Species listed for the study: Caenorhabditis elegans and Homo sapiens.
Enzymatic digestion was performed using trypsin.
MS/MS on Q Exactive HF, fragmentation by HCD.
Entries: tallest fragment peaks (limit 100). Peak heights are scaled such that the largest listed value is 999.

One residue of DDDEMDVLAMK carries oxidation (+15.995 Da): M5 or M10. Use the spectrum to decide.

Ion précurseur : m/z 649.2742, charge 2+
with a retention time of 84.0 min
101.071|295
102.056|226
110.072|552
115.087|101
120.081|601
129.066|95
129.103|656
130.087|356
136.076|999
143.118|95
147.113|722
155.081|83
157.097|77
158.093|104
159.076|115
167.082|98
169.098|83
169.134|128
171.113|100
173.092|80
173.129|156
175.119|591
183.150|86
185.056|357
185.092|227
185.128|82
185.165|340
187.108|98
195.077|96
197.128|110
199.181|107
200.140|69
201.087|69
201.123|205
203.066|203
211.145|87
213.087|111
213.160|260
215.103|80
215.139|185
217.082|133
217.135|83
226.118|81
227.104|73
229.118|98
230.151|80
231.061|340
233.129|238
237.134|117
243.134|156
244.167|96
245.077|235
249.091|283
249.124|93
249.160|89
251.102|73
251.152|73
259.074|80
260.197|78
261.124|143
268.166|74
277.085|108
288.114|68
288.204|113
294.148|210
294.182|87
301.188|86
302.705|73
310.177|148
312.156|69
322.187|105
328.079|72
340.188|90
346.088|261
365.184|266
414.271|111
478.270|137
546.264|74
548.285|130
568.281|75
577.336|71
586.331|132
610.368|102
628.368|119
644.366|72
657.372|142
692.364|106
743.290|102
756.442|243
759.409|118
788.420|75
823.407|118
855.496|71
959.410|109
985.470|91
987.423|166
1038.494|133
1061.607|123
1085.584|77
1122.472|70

It is M10, and not M5, that fits y2 at 294.148, y3 at 365.184 and y4 at 478.270. Modification site M10, peptide DDDEMDVLAM[+15.9949]K.

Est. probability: 0.90
Fragment matches:
imm(E): 102.056
y1-H2O: 129.103
y1-NH3: 130.087
y1: 147.113
a2: 203.066
y2-CH4SO: 230.151
b2: 231.061
y2: 294.148
y3-CH4SO: 301.188
b3-H2O: 328.079
b3: 346.088
y3: 365.184
y4-CH4SO: 414.271
y4: 478.270
y5: 577.336
y6-CH4SO: 628.368
y6: 692.364
y7-CH4SO: 759.409
y7: 823.407